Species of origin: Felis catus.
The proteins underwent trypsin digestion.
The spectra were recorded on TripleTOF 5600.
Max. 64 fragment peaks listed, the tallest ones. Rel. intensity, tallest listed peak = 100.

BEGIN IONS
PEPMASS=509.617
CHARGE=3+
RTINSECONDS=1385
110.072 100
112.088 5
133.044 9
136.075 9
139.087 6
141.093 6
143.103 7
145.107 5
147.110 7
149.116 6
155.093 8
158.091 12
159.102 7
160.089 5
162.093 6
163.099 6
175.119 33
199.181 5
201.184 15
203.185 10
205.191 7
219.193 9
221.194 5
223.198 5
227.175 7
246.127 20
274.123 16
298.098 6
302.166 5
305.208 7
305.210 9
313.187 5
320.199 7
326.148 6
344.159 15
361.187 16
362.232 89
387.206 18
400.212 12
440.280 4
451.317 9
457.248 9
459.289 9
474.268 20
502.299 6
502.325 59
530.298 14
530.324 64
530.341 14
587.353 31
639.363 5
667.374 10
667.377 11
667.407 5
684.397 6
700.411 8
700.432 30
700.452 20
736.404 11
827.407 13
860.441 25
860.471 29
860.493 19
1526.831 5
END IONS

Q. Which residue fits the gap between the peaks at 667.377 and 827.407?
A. Peak-to-peak difference 160.030; matches cysteine (C) with carbamidomethylation, residue mass 160.031.

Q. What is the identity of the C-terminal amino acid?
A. Arginine, symbol R.

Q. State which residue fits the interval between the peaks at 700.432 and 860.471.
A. The gap amounts to 160.039; the matching residue is cysteine (C) with carbamidomethylation at residue mass 160.031.

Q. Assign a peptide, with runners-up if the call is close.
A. (itraq8)-GPAHC(cam)LLLGER
Chance of being right: 99%

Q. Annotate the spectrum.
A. 110.072 is immonium H, 362.232 is b1, 530.324 is b3, 502.325 is a3, 175.119 is y1, 587.353 is y5, 700.432 is y6, 860.471 is y7, 474.268 is y4, 246.127 is int(C(cam)L-CO), 387.206 is int(C(cam)LL), 361.187 is y3, 274.123 is int(C(cam)L), 344.159 is y3-NH3, 827.407 is b5, 158.091 is y1-NH3, 667.377 is b4, 133.044 is immonium C(cam), 459.289 is b2, 305.210 is whole tag, 457.248 is y4-NH3, 227.175 is int(LL), 298.098 is int(HC(cam)), 199.181 is int(LL-CO), 112.088 is immonium R-NH3

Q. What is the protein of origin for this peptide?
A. Nicotinate-nucleotide pyrophosphorylase [carboxylating] (QPRT, A0ABI8AAB2), residues 97 to 107.

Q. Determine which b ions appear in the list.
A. b1, b2, b3, b4 and b5.

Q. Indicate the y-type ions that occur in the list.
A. y1, y3, y4, y5, y6 and y7.